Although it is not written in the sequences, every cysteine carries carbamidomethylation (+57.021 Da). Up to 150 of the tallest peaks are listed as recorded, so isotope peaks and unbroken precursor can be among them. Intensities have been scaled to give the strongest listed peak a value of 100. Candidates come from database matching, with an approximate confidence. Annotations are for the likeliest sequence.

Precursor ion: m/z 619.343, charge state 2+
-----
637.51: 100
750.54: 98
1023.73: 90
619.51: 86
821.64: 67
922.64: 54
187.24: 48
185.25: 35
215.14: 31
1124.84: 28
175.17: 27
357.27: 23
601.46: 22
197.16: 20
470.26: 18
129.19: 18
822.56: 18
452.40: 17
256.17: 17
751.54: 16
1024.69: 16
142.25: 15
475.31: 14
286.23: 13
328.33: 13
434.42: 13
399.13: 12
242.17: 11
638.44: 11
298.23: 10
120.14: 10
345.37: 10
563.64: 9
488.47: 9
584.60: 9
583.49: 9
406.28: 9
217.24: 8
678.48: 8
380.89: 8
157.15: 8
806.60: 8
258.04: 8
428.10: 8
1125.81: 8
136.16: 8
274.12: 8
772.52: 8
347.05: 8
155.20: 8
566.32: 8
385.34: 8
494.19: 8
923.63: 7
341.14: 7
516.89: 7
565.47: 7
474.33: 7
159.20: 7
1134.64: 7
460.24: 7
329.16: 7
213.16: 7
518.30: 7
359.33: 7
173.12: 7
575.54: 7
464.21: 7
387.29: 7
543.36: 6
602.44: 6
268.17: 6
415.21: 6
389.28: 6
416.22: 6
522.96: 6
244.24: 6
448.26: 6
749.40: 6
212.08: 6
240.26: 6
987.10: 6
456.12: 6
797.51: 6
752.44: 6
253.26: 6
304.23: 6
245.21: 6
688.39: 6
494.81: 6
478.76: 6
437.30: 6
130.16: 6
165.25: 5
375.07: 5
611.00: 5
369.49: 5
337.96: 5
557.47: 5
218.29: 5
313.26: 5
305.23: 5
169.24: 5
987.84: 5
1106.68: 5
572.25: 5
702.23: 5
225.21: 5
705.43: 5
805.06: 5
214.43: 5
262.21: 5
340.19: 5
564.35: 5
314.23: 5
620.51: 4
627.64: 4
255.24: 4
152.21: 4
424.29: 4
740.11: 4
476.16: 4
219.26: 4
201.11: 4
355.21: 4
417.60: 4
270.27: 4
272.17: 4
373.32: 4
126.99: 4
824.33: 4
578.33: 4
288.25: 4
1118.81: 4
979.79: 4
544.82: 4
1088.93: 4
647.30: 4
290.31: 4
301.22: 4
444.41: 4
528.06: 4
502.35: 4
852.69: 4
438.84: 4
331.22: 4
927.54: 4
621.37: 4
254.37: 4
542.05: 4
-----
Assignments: imm Y at 136.16, y1-H2O at 157.15, y1 at 175.17, a2 at 187.24, b2-H2O at 197.16, b2 at 215.14, a3 at 288.25, b3-H2O at 298.23, y3-NH3 at 328.33, y3 at 345.37, b5-H2O at 470.26, y4 at 474.33, b5 at 488.47, b6-H2O at 583.49, b6 at 601.46, b6 iso1 at 602.44, y5 at 637.51, y5 iso1 at 638.44, y6 at 750.54, y6 iso1 at 751.54, y7 at 821.64, y7 iso1 at 822.56, y8 at 922.64, y8 iso1 at 923.63, y9 at 1023.73, y9 iso1 at 1024.69, y10-H2O at 1106.68, y10 at 1124.84, y10 iso1 at 1125.81
ID: LTTTAIYELGR [very strong, 99%]
Elemental formula: C55H92N14O18; Bonds covered: 9 of 10; Protein's organism: Deinococcus radiodurans; Neutral mass: 1236.671 Da; Residues whose order the peaks leave open: L9-G10

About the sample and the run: The sample originates from Deinococcus radiodurans R1 = ATCC 13939 = DSM 20539. Recorded for this sample: strain: R1 (ATCC 13939); material: whole-cell lysate; genotype: wild type; treatment: 8-oxoG-modified RNA bait; medium: TGY; time: harvested at OD600 0.8; extract: RNA affinity pull-down eluate. Protease used: trypsin. The fragments were produced by HCD. Fragments were measured at unit resolution, so match them within 0.5 m/z.